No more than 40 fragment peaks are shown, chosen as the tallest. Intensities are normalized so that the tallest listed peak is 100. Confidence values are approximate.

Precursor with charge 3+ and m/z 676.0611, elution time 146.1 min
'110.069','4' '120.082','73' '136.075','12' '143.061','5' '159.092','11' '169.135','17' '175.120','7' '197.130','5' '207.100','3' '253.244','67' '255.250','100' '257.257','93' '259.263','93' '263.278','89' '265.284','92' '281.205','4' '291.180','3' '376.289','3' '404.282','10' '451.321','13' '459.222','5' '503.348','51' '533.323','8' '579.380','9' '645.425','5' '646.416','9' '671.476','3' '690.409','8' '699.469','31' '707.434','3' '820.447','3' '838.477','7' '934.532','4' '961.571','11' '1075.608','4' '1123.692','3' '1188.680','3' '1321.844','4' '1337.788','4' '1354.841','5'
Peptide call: [+304.2071]-VVPVFDNLMQQK[+304.2071] (prob. 99%)
Calculated monoisotopic mass: 2025.1578 Da; Mass error: +1.8 ppm; Matched intensity: 27%; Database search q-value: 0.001; Neutral mass: 2025.161 Da; Cleavage: one end was not made by the enzyme; Stretches of unproven order: P3-V4, F5-D6
Ion assignments: 451.32 y1, 579.38 y2, 707.43 y3, 838.48 y4, 404.28 b1, 503.35 b2, 699.47 b4, 961.57 b6, 1075.61 b7, 1188.68 b8, 690.41 y3-NH3, 934.53 y5-NH3, 376.29 a1, 671.48 a4, 459.22 internal PVFD, 120.08 imm. F

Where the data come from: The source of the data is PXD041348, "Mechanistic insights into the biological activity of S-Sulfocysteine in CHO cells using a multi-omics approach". The biological source of the sample is Cricetulus griseus. The sample: run type: fraction series; strain: CHO-K1 GS; material: cells; extract: tryptic peptides, high pH reversed-phase fraction; fraction: fraction 4. Protease used: trypsin. Instrument for these spectra: timsTOF Pro.